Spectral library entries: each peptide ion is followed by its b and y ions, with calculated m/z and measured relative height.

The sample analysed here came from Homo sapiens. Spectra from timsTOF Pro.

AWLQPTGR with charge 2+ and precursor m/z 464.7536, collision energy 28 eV
  m/z 232.140 (41) y2
  m/z 258.124 (100) b2
  m/z 430.241 (58) y4
  m/z 558.299 (43) y5
  m/z 671.383 (66) y6
  m/z 857.463 (28) y7

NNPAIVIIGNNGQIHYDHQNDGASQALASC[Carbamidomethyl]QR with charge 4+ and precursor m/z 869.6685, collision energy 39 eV
  m/z 229.093 (47) b2
  m/z 326.146 (85) b3
  m/z 397.183 (87) b4
  m/z 510.267 (48) b5
  m/z 550.240 (63) y4
  m/z 609.336 (61) b6
  m/z 621.277 (95) y5
  m/z 734.361 (72) y6
  m/z 778.421 (82) b15++
  m/z 805.398 (71) y7
  m/z 835.504 (31) b8
  m/z 892.525 (66) b9
  m/z 933.457 (49) y8
  m/z 1020.489 (52) y9
  m/z 1029.446 (62) y18++
  m/z 1235.549 (55) y22++
  m/z 1263.575 (52) y12
  m/z 1321.081 (95) y24++
  m/z 1377.618 (100) y13
  m/z 1377.624 (69) y25++

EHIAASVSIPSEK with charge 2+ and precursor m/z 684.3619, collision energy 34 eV
  m/z 267.109 (100) b2
  m/z 363.187 (52) y3
  m/z 380.193 (60) b3
  m/z 451.230 (28) b4
  m/z 460.240 (64) y4
  m/z 522.267 (42) b5
  m/z 573.324 (30) y5
  m/z 609.299 (47) b6
  m/z 660.356 (34) y6
  m/z 708.367 (29) b7
  m/z 795.400 (26) b8
  m/z 846.457 (33) y8
  m/z 908.484 (29) b9
  m/z 917.494 (33) y9
  m/z 988.531 (39) y10
  m/z 1101.615 (18) y11
  m/z 1221.611 (28) b12

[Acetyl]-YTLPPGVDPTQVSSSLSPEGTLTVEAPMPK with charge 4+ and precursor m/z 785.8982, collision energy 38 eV
  m/z 671.340 (100) b6
  m/z 770.408 (26) b7
  m/z 785.413 (92) y15++
  m/z 985.539 (98) y9
  m/z 1086.586 (65) y10

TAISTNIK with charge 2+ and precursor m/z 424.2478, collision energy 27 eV
  m/z 260.197 (42) y2
  m/z 286.176 (51) b3
  m/z 374.240 (47) y3
  m/z 475.287 (31) y4
  m/z 562.320 (84) y5
  m/z 675.404 (100) y6
  m/z 746.441 (43) y7

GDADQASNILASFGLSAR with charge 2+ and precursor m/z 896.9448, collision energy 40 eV
  m/z 503.294 (80) y5
  m/z 645.247 (100) b7
  m/z 650.362 (99) y6
  m/z 737.394 (79) y7
  m/z 808.431 (66) y8
  m/z 872.374 (98) b9
  m/z 921.515 (98) y9
  m/z 1306.711 (45) y13

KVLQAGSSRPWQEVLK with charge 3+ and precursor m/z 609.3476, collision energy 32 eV
  m/z 260.197 (23) y2
  m/z 605.838 (56) b11++
  m/z 615.336 (46) y10++
  m/z 643.846 (36) y11++
  m/z 669.867 (42) b12++
  m/z 679.365 (100) y12++
  m/z 743.394 (69) y13++
  m/z 783.923 (23) b14++
  m/z 799.936 (44) y14++
  m/z 899.499 (8) y7
  m/z 1286.685 (38) y11

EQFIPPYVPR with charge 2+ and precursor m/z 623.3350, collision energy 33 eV
  m/z 258.108 (88) b2
  m/z 371.240 (44) y3
  m/z 405.177 (46) b3
  m/z 518.261 (30) b4
  m/z 534.303 (45) y4
  m/z 631.356 (10) y5
  m/z 712.366 (40) b6
  m/z 728.409 (100) y6
  m/z 841.493 (33) y7
  m/z 988.561 (46) y8

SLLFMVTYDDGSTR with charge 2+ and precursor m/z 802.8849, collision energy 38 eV
  m/z 201.123 (100) b2
  m/z 276.167 (44) y2
  m/z 314.207 (47) b3
  m/z 420.220 (45) y4
  m/z 461.276 (79) b4
  m/z 535.247 (47) y5
  m/z 592.316 (83) b5
  m/z 650.274 (79) y6
  m/z 691.385 (41) b6
  m/z 792.432 (25) b7
  m/z 813.337 (73) y7
  m/z 914.385 (84) y8
  m/z 1013.453 (95) y9
  m/z 1144.494 (58) y10
  m/z 1291.562 (53) y11
  m/z 1404.646 (54) y12

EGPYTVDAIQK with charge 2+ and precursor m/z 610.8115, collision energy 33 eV
  m/z 388.255 (100) y3
  m/z 574.320 (53) y5
  m/z 647.304 (57) b6
  m/z 673.388 (84) y6
  m/z 774.436 (82) y7
  m/z 937.499 (60) y8
  m/z 1034.552 (45) y9

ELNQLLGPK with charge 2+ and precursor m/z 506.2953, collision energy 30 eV
  m/z 244.166 (63) y2
  m/z 301.187 (100) y3
  m/z 357.177 (36) b3
  m/z 414.271 (52) y4
  m/z 485.235 (42) b4
  m/z 527.355 (44) y5
  m/z 655.414 (39) y6
  m/z 769.457 (61) y7
  m/z 882.541 (21) y8

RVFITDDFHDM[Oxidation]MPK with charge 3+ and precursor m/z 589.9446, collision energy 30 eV
  m/z 244.166 (38) y2
  m/z 256.177 (49) b2
  m/z 375.206 (41) y3
  m/z 387.667 (50) y6++
  m/z 403.245 (38) b3
  m/z 424.219 (33) b7++
  m/z 461.202 (30) y7++
  m/z 516.329 (23) b4
  m/z 518.715 (33) y8++
  m/z 522.241 (8) y4
  m/z 617.377 (16) b5
  m/z 623.796 (100) b10++
  m/z 626.752 (26) y10++
  m/z 637.268 (14) y5
  m/z 697.314 (42) b11++
  m/z 732.404 (28) b6
  m/z 762.834 (24) b12++
  m/z 774.327 (17) y6
  m/z 806.363 (39) y13++
  m/z 847.431 (38) b7
  m/z 994.499 (24) b8
  m/z 1036.423 (21) y8
  m/z 1131.558 (34) b9
  m/z 1151.450 (29) y9
  m/z 1393.620 (6) b11
  m/z 1524.661 (3) b12